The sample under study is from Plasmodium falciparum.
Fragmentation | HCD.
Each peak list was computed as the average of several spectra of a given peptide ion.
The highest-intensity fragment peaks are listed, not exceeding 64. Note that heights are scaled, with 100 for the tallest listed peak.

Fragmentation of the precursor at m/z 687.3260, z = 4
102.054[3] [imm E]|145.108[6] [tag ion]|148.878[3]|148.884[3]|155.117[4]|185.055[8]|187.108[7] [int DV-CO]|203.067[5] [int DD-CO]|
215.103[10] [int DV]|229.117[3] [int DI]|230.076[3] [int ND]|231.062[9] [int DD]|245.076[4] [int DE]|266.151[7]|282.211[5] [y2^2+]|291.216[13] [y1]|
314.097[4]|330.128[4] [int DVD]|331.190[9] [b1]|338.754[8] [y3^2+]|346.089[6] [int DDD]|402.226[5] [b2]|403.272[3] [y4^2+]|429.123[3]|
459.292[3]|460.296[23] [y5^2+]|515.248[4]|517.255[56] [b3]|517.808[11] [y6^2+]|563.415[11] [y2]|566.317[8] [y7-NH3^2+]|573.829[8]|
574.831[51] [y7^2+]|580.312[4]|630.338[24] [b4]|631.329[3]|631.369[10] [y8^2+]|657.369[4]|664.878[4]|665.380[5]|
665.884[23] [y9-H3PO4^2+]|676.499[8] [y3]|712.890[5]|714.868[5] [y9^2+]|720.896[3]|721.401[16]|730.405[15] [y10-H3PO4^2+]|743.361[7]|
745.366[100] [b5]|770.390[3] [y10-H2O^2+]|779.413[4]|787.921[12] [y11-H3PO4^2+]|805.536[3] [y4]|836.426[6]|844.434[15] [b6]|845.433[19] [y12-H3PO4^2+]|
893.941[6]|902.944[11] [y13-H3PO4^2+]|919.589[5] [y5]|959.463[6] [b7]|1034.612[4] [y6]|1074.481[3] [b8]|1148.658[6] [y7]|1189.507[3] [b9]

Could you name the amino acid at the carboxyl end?
Residue: lysine (K).

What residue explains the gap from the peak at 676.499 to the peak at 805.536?
The residue matching the gap of 129.037 is glutamate (E), residue mass 129.043.

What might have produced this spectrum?
(+144.10)-WADIDVDDDES(+79.97)INDNEIK(+144.10)K(+144.10)
Estimated probability: 0.99

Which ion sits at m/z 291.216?
m/z 291.216 is assigned as y1, that is, the last residue (K), charge 1+.